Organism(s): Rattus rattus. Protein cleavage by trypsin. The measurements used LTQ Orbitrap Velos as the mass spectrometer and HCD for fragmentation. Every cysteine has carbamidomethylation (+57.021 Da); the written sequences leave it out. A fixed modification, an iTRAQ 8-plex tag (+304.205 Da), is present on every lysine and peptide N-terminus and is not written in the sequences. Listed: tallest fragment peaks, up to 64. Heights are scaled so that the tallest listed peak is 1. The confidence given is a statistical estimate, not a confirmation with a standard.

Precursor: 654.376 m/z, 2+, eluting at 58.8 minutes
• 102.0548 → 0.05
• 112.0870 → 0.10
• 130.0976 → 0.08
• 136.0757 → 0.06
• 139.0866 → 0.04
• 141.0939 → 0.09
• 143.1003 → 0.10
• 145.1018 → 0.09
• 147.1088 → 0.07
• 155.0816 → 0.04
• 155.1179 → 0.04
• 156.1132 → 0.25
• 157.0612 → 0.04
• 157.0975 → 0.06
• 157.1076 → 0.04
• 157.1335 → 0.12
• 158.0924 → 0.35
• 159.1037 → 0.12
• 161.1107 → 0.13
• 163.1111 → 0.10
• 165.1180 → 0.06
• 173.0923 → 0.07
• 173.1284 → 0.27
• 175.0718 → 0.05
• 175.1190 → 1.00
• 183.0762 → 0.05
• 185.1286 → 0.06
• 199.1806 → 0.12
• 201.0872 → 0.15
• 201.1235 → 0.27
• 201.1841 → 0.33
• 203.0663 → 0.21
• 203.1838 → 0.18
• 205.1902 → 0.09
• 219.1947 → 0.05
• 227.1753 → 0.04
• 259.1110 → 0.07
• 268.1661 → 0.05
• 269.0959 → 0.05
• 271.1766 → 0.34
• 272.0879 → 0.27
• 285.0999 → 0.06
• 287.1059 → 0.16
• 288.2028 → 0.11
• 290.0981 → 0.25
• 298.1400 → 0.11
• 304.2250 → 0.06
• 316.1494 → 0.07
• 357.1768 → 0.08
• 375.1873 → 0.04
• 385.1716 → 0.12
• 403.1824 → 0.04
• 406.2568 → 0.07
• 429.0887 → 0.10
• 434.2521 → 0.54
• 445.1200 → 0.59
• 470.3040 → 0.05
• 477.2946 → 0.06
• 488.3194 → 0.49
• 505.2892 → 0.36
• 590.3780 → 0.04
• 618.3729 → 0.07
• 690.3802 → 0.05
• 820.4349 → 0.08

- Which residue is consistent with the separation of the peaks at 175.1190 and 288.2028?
  The gap comes to 113.0838. The residue that fits is leucine or isoleucine (L/I), residue mass 113.0841.

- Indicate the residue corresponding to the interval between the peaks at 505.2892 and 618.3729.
  The gap comes to 113.0837. The residue that fits is leucine or isoleucine (L/I), residue mass 113.0841.

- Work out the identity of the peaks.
  175.1190 -> y1 +R, 288.2028 -> y2 +L, 488.3194 -> y4 +SL, 690.3802 -> y6 +SD, 434.2521 -> b1 +E, 505.2892 -> b2 +A, 618.3729 -> b3 +I, 820.4349 -> b5 +SD, 157.1076 -> y1-H2O, 158.0924 -> y1-NH3, 271.1766 -> y2-NH3, 470.3040 -> y4-H2O, 406.2568 -> a1, 477.2946 -> a2, 590.3780 -> a3, 272.0879 -> SDS-H2O internal, 290.0981 -> SDS internal, 298.1400 -> ISD-H2O internal, 316.1494 -> ISD internal, 403.1824 -> ISDS internal, 102.0548 -> Imm-E, 112.0870 -> Imm-R-NH3

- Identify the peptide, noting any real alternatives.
  EAISDSLLR, confident, 99%

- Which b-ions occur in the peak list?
  b1, b2, b3 and b5.

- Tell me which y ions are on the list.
  y1, y2, y4 and y6.

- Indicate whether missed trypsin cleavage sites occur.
  No site was missed.